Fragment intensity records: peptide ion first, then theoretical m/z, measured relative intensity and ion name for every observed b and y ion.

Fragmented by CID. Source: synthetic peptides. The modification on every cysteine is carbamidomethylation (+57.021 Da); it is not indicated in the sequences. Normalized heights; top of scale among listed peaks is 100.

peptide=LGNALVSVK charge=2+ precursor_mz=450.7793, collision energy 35
(147.113 17) y1
(171.113 24) b2
(216.644 6) y4++
(246.181 6) y2
(285.156 17) b3
(333.213 63) y3
(356.193 36) b4
(365.727 30) y7++
(394.237 14) y8++
(432.282 100) y4
(469.277 13) b5
(545.366 89) y5
(568.345 17) b6
(616.403 43) y6
(655.377 3) b7
(730.446 81) y7
(754.446 10) b8
(787.467 51) y8

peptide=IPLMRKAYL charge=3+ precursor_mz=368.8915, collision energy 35
(447.765 9) y7++
(487.286 2) b8++
(496.292 100) y8++

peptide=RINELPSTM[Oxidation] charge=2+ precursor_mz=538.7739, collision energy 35
(166.053 3) y1
(267.101 4) y2
(354.133 2) y3
(451.186 92) y4
(513.278 9) b4
(564.270 10) y5
(626.362 100) b5
(723.415 3) b6
(810.447 5) b7
(911.495 11) b8

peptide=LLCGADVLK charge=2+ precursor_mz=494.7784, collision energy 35
(147.113 1) y1
(227.175 24) b2
(260.197 4) y2
(359.265 5) y3
(381.694 42) y7++
(387.206 16) b3
(438.236 11) y8++
(444.228 5) b4
(474.292 3) y4
(545.329 2) y5
(602.351 27) y6
(630.292 5) b6
(729.360 23) b7
(762.381 100) y7
(842.444 6) b8
(875.466 4) y8

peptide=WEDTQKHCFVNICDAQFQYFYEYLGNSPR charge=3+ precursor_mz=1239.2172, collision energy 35
(359.204 4) y3
(431.156 3) b3
(468.233 1) y8++
(473.247 7) y4
(530.268 51) y5
(532.204 7) b4
(543.227 2) b8++
(549.764 3) y9++
(616.761 3) b9++
(623.299 3) y10++
(643.352 42) y6
(660.262 7) b5
(666.296 7) b10++
(704.830 2) y11++
(723.317 11) b11++
(779.859 29) b12++
(788.357 7) b6
(806.416 69) y7
(842.394 8) y13++
(859.874 12) b13++
(917.388 96) b14++
(925.416 4) b7
(935.458 69) y8
(952.906 12) b15++
(999.455 9) y16++
(1016.936 20) b16++
(1079.470 11) y17++
(1085.447 16) b8
(1090.470 20) b17++
(1098.521 100) y9
(1136.012 11) y18++
(1154.499 75) b18++
(1242.568 2) y20++
(1245.590 30) y10
(1309.565 46) b20++
(1316.102 7) y21++
(1331.584 40) b10
(1391.097 9) b21++
(1396.118 3) y22++
(1408.653 81) y11
(1445.627 11) b11
(1455.618 27) b22++
(1464.647 13) y23++
(1528.695 12) y24++
(1536.712 48) y12
(1558.711 16) b12
(1592.724 4) y25++
(1622.202 1) b25++
(1679.224 2) b26++
(1683.780 49) y13
(1700.761 2) y27++
(1718.741 8) b13
(1722.740 7) b27++
(1811.839 15) y14
(1833.768 6) b14
(1882.876 22) y15
(1904.805 4) b15
(1997.903 7) y16

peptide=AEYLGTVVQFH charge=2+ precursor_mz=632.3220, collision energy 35
(201.087 6) b2
(303.145 11) y2
(364.150 32) b3
(431.204 21) y3
(450.751 3) y8++
(477.234 32) b4
(530.272 62) y4
(532.282 42) y9++
(534.256 14) b5
(596.803 12) y10++
(730.388 21) y6
(734.372 28) b7
(787.410 100) y7
(833.440 20) b8
(900.494 27) y8
(961.499 9) b9
(1063.557 12) y9
(1108.567 5) b10

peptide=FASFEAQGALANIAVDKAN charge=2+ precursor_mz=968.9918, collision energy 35
(332.193 1) y3
(447.220 10) y4
(453.213 1) b4
(458.248 1) y9++
(514.790 2) y10++
(546.288 8) y5
(582.256 5) b5
(617.325 14) y6
(653.293 5) b6
(678.367 2) y14++
(730.409 8) y7
(742.889 4) y15++
(781.352 13) b7
(816.423 33) y16++
(838.373 14) b8
(844.452 25) y8
(859.939 10) y17++
(867.446 10) b17++
(895.458 20) y18++
(902.965 100) b18++
(909.410 9) b9
(915.489 28) y9
(1022.494 8) b10
(1028.573 15) y10
(1093.531 11) b11
(1099.611 8) y11
(1156.632 21) y12
(1207.574 5) b12
(1284.691 7) y13
(1320.658 16) b13
(1355.728 7) y14
(1391.695 8) b14
(1484.770 3) y15
(1490.764 15) b15
(1605.791 5) b16

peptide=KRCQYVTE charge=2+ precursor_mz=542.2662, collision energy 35
(249.108 63) y2
(285.203 4) b2
(348.177 4) y3
(368.682 7) b5++
(418.216 73) b6++
(445.234 7) b3
(468.740 86) b7++
(478.219 19) y7++
(511.240 9) y4
(573.293 15) b4
(736.356 23) b5
(799.329 2) y6
(835.424 100) b6
(936.472 3) b7
(955.430 7) y7

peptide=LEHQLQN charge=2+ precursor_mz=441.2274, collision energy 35
(133.061 21) y1
(243.134 12) b2
(261.119 11) y2
(320.164 5) y5++
(374.203 7) y3
(375.201 28) b6++
(380.193 4) b3
(384.685 4) y6++
(502.262 4) y4
(508.251 7) b4
(621.336 30) b5
(639.321 3) y5
(749.394 100) b6
(768.363 1) y6